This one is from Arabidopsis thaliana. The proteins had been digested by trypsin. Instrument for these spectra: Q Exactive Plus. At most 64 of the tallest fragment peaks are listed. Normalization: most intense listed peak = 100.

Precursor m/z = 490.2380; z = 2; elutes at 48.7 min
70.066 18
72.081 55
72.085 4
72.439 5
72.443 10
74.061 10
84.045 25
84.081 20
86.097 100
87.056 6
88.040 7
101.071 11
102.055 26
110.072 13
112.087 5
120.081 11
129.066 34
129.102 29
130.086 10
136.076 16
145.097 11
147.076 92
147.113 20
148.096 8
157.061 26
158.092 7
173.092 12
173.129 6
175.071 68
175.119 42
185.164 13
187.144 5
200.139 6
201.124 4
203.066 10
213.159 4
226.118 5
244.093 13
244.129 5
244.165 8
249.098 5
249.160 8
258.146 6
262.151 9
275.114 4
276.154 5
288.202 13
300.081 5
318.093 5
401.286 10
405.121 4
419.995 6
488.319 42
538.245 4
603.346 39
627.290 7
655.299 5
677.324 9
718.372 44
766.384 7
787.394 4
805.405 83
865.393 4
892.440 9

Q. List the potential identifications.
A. SSSDDSLLR (0.99)

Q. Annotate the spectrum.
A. 175.119 [y1] | 288.202 [y2] | 401.286 [y3] | 488.319 [y4] | 603.346 [y5] | 718.372 [y6] | 805.405 [y7] | 892.440 [y8] | 175.071 [b2] | 158.092 [y1-NH3] | 787.394 [y7-H2O] | 157.061 [b2-H2O] | 244.093 [b3-H2O] | 147.076 [a2] | 173.129 [int(SL-CO)] | 201.124 [int(SL)] | 203.066 [int(SD)] | 300.081 [int(SDD-H2O)] | 318.093 [int(SDD)] | 86.097 [immonium L/I] | 88.040 [immonium D] | 112.087 [immonium R-NH3]

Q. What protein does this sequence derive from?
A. Phospholipase D gamma 1 (PLDGAMMA1, Q9T053), residues 473 to 481; it is shared, with other genes numbering 3.

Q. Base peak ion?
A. The signal at m/z 86.097 corresponds to immonium L/I, namely the immonium ion of leucine or isoleucine.

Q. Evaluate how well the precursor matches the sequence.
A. The calculated value is m/z 490.2382, and the resulting error is -0.4 ppm.